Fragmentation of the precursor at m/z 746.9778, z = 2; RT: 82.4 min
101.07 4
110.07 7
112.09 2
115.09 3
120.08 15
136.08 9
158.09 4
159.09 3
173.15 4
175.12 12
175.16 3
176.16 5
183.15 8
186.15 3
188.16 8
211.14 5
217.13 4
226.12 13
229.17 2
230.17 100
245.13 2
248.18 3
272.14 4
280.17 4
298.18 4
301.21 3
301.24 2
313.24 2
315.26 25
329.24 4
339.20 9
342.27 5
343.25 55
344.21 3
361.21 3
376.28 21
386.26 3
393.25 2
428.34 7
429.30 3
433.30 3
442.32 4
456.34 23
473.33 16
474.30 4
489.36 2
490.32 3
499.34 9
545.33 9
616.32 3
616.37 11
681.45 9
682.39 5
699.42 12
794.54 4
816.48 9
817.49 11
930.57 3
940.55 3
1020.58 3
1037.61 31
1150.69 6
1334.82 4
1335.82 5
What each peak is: y1 (175.12); y6 (699.42); y8 (940.55); y9 (1037.61); y10 (1150.69); b1 (343.25); b2 (456.34); b4 (681.45); b5 (794.54); y1-NH3 (158.09); y2-NH3 (272.14); y6-NH3 (682.39); y9-NH3 (1020.58); a1 (315.26); a2 (428.34); internal PIS-H2O (280.17); internal PIS (298.18); internal IPQ (339.20); imm. Q (101.07); imm. R-NH3 (112.09); cleaved tag (230.17)
Possible sequences: {"(+229.16)-LIPQIPISINR": "very strong, 99%"}
Elemental formula: C66[13C]4H122N17[15N]O17
Theoretical neutral mass: 1491.9340 Da
Matched intensity: 57%
Bonds covered: 6 of 10
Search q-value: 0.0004
Neutral mass: 1491.941 Da
Order not shown by the fragments: P6-N10

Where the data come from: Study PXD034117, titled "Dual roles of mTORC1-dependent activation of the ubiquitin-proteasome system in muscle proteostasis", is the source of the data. Organism of origin: Mus musculus. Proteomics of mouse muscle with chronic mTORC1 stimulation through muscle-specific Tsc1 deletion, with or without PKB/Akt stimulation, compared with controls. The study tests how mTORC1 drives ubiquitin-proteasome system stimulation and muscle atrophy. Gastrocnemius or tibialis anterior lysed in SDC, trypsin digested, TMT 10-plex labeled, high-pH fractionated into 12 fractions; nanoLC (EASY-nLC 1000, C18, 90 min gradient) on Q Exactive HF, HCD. The digest was prepared with trypsin. Tandem mass spectra were obtained on Q Exactive HF.